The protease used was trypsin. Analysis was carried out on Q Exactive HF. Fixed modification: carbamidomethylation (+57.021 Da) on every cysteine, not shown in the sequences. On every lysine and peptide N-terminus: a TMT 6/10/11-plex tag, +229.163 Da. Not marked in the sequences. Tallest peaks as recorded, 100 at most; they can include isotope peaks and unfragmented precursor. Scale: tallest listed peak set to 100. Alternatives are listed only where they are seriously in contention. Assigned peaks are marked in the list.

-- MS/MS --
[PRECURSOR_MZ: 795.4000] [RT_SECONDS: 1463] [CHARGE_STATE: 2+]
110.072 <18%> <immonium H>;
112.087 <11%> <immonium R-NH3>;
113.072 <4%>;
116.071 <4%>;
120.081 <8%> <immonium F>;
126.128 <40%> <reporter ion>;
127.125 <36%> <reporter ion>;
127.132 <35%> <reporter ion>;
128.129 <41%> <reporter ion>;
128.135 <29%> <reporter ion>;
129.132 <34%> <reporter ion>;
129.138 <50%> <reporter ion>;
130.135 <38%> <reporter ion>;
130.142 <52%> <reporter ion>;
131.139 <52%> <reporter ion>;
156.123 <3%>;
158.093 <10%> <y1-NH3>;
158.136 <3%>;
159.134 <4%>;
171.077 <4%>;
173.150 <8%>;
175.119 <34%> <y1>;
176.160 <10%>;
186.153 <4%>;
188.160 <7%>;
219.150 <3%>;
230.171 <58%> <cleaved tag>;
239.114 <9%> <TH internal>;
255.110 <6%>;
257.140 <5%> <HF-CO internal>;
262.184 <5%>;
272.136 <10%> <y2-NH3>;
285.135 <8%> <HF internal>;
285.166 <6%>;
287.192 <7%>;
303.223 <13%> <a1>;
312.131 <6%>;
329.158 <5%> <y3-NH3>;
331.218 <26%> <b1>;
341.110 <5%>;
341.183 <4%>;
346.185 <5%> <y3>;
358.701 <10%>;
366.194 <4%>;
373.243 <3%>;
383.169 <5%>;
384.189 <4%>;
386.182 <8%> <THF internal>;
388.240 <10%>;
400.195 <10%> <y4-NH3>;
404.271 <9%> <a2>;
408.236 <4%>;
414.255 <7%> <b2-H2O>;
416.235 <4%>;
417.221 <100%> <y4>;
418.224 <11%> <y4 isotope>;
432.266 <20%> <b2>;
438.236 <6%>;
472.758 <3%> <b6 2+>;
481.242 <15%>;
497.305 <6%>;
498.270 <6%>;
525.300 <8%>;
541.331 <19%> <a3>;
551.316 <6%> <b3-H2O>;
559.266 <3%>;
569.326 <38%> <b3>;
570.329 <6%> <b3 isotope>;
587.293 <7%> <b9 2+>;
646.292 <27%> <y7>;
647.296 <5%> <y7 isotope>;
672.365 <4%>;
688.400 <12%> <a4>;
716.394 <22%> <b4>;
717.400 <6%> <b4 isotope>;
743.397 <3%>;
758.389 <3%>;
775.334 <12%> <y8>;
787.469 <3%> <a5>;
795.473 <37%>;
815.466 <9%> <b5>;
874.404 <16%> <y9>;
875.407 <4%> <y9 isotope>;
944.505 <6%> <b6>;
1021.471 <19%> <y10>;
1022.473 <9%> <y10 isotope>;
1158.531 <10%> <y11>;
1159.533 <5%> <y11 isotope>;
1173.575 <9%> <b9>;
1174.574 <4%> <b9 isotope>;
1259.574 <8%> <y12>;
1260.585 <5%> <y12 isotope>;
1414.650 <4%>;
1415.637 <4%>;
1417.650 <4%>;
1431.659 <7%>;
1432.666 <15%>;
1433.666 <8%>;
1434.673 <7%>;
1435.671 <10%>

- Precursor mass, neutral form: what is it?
  Subtract 1.00728 from the m/z and multiply the result by 2: 1588.785 Da.

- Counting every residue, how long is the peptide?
  A total of 13 residues.

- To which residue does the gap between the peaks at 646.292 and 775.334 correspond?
  The peaks are 129.042 apart, matching glutamate (E) with residue mass 129.043.

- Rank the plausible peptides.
  TTHFVEGGDAGNR, very high, 99%

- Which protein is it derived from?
  Large ribosomal subunit protein uL30 (Rpl7, P14148), residues 246 to 258.

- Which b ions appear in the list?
  b1, b2, b3, b4, b5, b6 and b9.

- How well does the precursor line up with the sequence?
  A theoretical m/z of 795.3971 puts the error at +3.6 ppm.